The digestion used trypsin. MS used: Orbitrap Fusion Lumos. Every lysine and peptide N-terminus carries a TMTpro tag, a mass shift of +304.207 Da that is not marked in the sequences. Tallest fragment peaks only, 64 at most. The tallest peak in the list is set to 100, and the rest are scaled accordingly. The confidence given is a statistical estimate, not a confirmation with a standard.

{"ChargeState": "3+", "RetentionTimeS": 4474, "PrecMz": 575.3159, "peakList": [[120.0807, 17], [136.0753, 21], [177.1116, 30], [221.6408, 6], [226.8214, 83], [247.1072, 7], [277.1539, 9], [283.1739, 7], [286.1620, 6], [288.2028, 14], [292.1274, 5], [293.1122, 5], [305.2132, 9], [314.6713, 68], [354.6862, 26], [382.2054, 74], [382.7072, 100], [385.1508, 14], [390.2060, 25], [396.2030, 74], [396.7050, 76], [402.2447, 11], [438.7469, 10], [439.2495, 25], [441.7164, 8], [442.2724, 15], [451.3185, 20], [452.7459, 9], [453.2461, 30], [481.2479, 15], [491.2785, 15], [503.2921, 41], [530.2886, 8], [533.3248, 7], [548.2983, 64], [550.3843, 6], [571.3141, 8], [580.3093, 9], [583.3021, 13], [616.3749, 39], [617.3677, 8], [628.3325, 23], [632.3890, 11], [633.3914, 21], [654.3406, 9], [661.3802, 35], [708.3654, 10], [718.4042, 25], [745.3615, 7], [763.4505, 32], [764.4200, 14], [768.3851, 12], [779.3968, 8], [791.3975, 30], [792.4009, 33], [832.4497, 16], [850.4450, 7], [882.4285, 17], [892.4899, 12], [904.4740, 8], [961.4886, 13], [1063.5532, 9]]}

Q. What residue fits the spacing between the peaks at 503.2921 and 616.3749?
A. Delta = 113.0828; match: leucine or isoleucine (L/I) (residue mass 113.0841).

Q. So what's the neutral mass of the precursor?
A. 1722.926 Da, which is the difference m/z − 1.00728 multiplied by 3.

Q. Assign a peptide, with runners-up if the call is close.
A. GEGLGNQ[Deamidated]FLTNIR
Reliability: 0.99
Not ruled out: none in contention

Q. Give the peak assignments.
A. 120.0807 imm F | 288.2028 y2 | 305.2132 cleaved tag | 402.2447 y3 | 491.2785 b2 | 503.2921 y4 | 530.2886 b3-H2O | 548.2983 b3 | 580.3093 y10-NH3++ | 616.3749 y5 | 633.3914 a4 | 661.3802 b4 | 718.4042 b5 | 763.4505 y6 | 832.4497 b6 | 892.4899 y7 | 961.4886 b7 | 1063.5532 y9

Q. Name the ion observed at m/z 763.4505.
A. m/z 763.4505, ion y6, the last 6 residues (FLTNIR), charge 1+.